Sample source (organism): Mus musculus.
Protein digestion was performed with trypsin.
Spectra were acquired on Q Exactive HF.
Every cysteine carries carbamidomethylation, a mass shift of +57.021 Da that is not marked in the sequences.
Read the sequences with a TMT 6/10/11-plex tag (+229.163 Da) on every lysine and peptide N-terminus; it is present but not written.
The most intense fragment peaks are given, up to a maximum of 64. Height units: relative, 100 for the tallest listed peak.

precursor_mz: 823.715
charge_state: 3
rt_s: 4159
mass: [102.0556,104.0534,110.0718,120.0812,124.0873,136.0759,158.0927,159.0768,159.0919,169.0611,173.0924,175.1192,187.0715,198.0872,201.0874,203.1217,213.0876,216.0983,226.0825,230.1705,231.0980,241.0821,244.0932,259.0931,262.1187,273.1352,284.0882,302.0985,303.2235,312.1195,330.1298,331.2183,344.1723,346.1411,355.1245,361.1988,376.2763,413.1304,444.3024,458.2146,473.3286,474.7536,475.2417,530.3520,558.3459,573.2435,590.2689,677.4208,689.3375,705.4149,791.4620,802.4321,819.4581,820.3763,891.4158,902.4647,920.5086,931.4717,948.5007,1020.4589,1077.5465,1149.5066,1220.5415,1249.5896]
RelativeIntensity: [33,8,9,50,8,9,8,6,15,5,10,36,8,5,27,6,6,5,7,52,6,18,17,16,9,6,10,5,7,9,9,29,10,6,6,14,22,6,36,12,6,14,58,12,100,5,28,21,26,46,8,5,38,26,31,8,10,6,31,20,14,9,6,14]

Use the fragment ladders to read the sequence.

Taking the precursor at m/z 823.715 with its charge of 3+, we get a neutral mass of 2468.123 Da.

The y series is read from the C-terminus and starts from water plus a proton (19.018):
y1 175.1192: +156.1014 = R
y2 361.1988: +186.0796 = W
y3 475.2417: +114.0429 = N
y4 590.2689: +115.0272 = D
y5 689.3375: +99.0686 = V
y6 820.3763: +131.0388 = M
y7 891.4158: +71.0395 = A
y8 1020.4589: +129.0431 = E
y9 1149.5066: +129.0477 = E
y10 1220.5415: +71.0349 = A
Step from the final y ion to the whole peptide (MH+): 1248.59 = a stretch that the mass alone does not identify

b fragments, read from the N-terminus, starting with one proton (1.007):
b1 331.2183: +330.2110 = T with the terminal +229.16
b2 444.3024: +113.0841 = L/I
b3 558.3459: +114.0435 = N
b4 705.4149: +147.0690 = F
b5 819.4581: +114.0432 = N
b6 948.5007: +129.0426 = E
b7 1077.5465: +129.0458 = E
b9 1249.5896: +172.0431 = perhaps D + G (order unknown)

Putting the steps together: TLNFNEE<172.0431>AEEAMVDNWR. This is not a full sequence. L is written for L/I.

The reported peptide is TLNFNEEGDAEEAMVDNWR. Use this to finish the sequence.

GD weighs 172.048, for the gap of 172.0431.
Its calculated mass is 2468.112 Da, and the precursor gives 2468.123.

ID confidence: 99%
Ions assigned:
175.1192,y(1)
361.1988,y(2)
475.2417,y(3)
590.2689,y(4)
689.3375,y(5)
820.3763,y(6)
891.4158,y(7)
1020.4589,y(8)
1149.5066,y(9)
1220.5415,y(10)
331.2183,b(1)
444.3024,b(2)
558.3459,b(3)
705.4149,b(4)
819.4581,b(5)
948.5007,b(6)
1077.5465,b(7)
1249.5896,b(9)
158.0927,y(1)-NH3
344.1723,y(2)-NH3
458.2146,y(3)-NH3
573.2435,y(4)-NH3
802.4321,b(5)-NH3
931.4717,b(6)-NH3
303.2235,a(1)
530.3520,a(3)
677.4208,a(4)
791.4620,a(5)
920.5086,a(6)
159.0768,internal EG-CO
169.0611,internal EG-H2O
173.0924,internal AE-CO
187.0715,internal EG
201.0874,internal AE
216.0983,internal NE-CO
226.0825,internal NE-H2O
231.0980,internal EE-CO
241.0821,internal EE-H2O
244.0932,internal NE
259.0931,internal EE
262.1187,internal NF
284.0882,internal EGD-H2O
302.0985,internal EGD
312.1195,internal AEE-H2O
330.1298,internal AEE
346.1411,internal MVD
102.0556,imm. E
104.0534,imm. M
120.0812,imm. F
159.0919,imm. W
230.1705,intact tag